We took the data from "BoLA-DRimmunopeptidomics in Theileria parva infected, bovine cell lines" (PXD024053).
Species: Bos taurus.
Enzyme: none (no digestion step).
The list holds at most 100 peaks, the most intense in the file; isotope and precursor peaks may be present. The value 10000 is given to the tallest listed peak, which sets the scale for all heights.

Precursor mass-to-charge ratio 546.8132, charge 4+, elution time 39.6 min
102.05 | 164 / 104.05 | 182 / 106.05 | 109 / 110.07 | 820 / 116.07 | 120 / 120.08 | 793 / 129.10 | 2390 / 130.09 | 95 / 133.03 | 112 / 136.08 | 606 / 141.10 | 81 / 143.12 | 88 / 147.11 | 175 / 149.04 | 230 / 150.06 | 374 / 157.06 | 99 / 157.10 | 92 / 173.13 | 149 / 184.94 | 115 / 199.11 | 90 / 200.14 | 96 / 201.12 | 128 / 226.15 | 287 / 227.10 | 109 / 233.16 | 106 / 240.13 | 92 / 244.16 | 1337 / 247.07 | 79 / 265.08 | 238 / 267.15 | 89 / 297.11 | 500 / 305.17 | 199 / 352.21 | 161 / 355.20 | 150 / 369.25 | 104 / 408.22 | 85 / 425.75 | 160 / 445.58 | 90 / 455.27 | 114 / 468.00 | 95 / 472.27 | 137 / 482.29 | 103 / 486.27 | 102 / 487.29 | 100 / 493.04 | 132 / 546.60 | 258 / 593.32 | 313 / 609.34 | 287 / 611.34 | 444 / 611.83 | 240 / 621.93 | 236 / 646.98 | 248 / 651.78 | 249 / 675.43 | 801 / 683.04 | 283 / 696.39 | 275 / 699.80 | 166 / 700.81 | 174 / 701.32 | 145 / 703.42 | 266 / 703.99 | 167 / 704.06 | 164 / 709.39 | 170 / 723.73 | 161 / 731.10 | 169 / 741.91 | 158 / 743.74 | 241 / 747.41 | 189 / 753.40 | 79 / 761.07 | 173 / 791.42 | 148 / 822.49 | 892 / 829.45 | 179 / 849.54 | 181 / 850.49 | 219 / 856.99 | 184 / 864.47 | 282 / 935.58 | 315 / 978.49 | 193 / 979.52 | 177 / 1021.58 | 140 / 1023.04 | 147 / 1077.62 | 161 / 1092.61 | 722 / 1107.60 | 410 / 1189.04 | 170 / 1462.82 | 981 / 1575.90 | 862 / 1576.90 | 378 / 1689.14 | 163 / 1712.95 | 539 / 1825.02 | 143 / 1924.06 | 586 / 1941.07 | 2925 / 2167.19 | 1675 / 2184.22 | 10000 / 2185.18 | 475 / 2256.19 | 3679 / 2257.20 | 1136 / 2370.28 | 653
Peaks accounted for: 147.11: y1+ +K; 244.16: y2+ +P; 472.27: y4+ +VE; 609.34: y5+ +H; 305.17: y5++; 979.52: y9+; 1107.60: y10+ +K; 611.34: y11++ +N; 445.58: y12+++ +L; 703.42: b6+; 352.21: b6++; 850.49: b7+ +F; 425.75: b7++; 482.29: b8++ +L; 1077.62: b9+ +N; 696.39: b12++ +KDA; 1462.82: b13+ +A; 1575.90: b14+ +L; 1712.95: b15+ +H; 856.99: b15++; 1941.07: b17+ +VE; 129.10: y1-H2O+; 130.09: y1-NH3+; 226.15: y2-H2O+; 355.20: y3-H2O+; 199.11: b2-NH3+; 1924.06: b17-NH3+; 675.43: a6+; 822.49: a7+; 1092.61: precursor++; 2184.22: precursor+; 102.05: immonium E; 110.07: immonium H; 120.08: immonium F; 1576.90: b14+ iso1
Putative peptide: SKRALFFLNKDAALHVEPK
Certainty: confident
Chemical formula: C101H162N28O26 | Monoisotopic mass: 2183.2215 Da | Explained intensity: 61% | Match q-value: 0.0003 | Precursor neutral mass: 2183.224 Da